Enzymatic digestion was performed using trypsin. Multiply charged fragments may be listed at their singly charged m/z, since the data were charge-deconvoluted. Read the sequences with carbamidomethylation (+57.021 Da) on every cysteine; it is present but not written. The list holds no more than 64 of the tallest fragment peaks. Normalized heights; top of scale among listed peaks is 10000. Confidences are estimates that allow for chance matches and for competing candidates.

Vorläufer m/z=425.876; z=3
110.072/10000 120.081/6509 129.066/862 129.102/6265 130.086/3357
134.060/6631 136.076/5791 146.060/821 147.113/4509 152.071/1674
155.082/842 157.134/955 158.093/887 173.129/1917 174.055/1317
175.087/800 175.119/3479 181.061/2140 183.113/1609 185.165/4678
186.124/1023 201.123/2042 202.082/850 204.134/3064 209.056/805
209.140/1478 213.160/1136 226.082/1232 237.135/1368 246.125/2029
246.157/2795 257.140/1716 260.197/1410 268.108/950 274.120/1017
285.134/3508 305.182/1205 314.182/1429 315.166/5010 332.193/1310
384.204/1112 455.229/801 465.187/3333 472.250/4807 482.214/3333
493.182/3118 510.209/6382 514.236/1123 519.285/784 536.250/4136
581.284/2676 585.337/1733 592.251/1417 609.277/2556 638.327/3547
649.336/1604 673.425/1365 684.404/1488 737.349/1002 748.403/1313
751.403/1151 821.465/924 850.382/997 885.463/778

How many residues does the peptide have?
A total of 11 residues.

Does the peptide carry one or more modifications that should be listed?
Yes, it is modified: oxidation on M8.

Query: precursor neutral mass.
First m/z − 1.00728, then × 3: 1274.606 Da.

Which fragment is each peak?
y1 +K (147.113) | y2 +G (204.134) | y3 +Q (332.193) | y5 +GM(ox) (536.250) | y6 +L (649.336) | y7 +V (748.403) | y8 +H (885.463) | y1-H2O (129.102) | y1-NH3 (130.086) | y2-H2O (186.124) | y3-H2O (314.182) | y3-NH3 (315.166) | y5-CH4SO (472.250) | y6-CH4SO (585.337) | y7-CH4SO (684.404) | y8-CH4SO (821.465) | b2-H2O (226.082) | b4-H2O (510.209) | b5-H2O (609.277) | int. FHV (384.204) | imm. H (110.072) | imm. F (120.081)

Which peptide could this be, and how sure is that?
ENFHVLGM(ox)QGK (0.99)